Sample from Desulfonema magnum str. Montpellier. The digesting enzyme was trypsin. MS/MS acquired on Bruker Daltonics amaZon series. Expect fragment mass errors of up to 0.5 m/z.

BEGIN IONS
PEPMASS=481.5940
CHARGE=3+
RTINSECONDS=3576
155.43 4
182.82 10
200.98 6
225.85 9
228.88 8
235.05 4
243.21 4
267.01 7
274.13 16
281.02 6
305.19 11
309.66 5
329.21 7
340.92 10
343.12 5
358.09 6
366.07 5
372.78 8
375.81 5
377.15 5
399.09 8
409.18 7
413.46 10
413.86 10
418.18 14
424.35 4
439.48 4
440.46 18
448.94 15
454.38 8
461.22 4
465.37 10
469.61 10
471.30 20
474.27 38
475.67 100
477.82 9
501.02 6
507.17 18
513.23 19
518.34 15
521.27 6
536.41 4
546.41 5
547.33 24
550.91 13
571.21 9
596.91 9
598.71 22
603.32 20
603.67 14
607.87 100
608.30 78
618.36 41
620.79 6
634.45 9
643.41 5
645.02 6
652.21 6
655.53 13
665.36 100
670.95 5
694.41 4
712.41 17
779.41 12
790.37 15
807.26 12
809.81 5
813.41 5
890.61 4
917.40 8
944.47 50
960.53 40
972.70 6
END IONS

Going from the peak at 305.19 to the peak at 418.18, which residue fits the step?
It works out to 112.99, which fits leucine or isoleucine (L/I) (residue mass 113.08).

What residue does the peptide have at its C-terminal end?
That is lysine (K).

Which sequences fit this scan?
LDNKPGSLAEIASK
Assignment confidence: almost certain

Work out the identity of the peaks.
y12++ (607.87), p-H2O+++ (475.67), y13++ (665.36), y6 (618.36), y5 (547.33), b4 (471.30), b10++ (513.23), b7 (712.41), y5++ (274.13), b9++ (448.94), y4 (418.18), y11++ (550.91), y3 (305.19), b8++ (413.46), y10-H2O++ (477.82), b3 (343.12), y6++ (309.66), b7-H2O (694.41)

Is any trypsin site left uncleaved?
Missed sites: 0.

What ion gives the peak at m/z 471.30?
The peak at m/z 471.30 is assigned to b4, which represents the first 4 residues (LDNK), charge 1+.